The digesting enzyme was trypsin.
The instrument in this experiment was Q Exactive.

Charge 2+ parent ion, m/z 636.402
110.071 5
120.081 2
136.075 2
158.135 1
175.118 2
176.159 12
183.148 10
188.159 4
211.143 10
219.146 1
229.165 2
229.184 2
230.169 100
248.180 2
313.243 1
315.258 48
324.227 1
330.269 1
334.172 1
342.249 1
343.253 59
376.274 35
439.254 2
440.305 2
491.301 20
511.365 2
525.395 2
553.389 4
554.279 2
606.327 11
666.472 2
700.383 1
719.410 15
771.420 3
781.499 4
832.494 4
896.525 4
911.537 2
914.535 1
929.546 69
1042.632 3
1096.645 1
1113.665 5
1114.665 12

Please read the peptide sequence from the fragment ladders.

A precursor at m/z 636.402 with charge 2+ means a neutral mass of 1270.789 Da.

y series, C-terminal residue first, counted from water plus a proton (19.018):
y1 376.274: +357.256 = K(+229.16)
y2 491.301: +115.027 = D
y3 606.327: +115.026 = D
y4 719.410: +113.083 = L/I
y5 832.494: +113.084 = L/I
y6 929.546: +97.052 = P
The last y ion falls 342.25 short of MH+, which corresponds to L/I with the terminal +229.16

b series from the N-terminal end, starting value H+ (1.007):
b1 343.253: +342.246 = L/I with the terminal +229.16
b2 440.305: +97.052 = P
b3 553.389: +113.084 = L/I
b4 666.472: +113.083 = L/I
b5 781.499: +115.027 = D
b6 896.525: +115.026 = D
Remainder from the last b ion to MH+ minus water: 357.26 = K(+229.16)

Spectrum assigned to [TMT6plex]-LPIIDDK[TMT6plex] (calc. 1270.790 Da). The masses do not tell L from I, so that choice is not read from the ladders.

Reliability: 99%
Explained peaks:
- 183.148: internal PI-CO
- 211.143: internal PI
- 230.169: tag ion
- 315.258: a1
- 324.227: internal PII
- 343.253: b1
- 376.274: y1
- 439.254: internal PIID
- 440.305: b2
- 491.301: y2
- 525.395: a3
- 553.389: b3
- 554.279: internal PIIDD
- 606.327: y3
- 666.472: b4
- 719.410: y4
- 781.499: b5
- 832.494: y5
- 896.525: b6
- 911.537: y6-H2O
- 929.546: y6